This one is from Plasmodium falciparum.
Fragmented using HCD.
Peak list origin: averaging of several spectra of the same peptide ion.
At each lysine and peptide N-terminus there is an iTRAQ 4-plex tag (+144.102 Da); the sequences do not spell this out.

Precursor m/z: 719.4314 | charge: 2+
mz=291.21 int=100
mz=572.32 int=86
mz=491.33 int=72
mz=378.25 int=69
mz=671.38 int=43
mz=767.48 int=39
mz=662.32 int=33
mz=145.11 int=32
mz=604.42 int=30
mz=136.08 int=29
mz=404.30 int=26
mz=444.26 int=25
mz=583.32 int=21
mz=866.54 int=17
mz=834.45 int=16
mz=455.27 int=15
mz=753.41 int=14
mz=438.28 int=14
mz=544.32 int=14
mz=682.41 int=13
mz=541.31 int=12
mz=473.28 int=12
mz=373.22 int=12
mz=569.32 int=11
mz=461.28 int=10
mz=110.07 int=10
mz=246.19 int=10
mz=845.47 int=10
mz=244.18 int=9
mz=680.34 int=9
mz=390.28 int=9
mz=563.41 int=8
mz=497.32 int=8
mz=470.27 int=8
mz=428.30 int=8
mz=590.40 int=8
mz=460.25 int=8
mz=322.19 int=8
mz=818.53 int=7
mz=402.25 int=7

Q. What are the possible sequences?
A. VEAQVYILSK
Certainty: almost certain, 99%

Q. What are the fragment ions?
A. 291.21 is y1; 378.25 is y2; 491.33 is y3; 604.42 is y4; 767.48 is y5; 866.54 is y6; 244.18 is b1; 373.22 is b2; 444.26 is b3; 572.32 is b4; 671.38 is b5; 834.45 is b6; 544.32 is a4; 136.08 is Imm-Y; 145.11 is intact tag

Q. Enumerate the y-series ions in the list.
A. y1, y2, y3, y4, y5 and y6.

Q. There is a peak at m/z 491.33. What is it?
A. m/z 491.33 is identified as y3, representing the last 3 residues (LSK), charge 1+.

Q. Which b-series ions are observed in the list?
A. b1, b2, b3, b4, b5 and b6.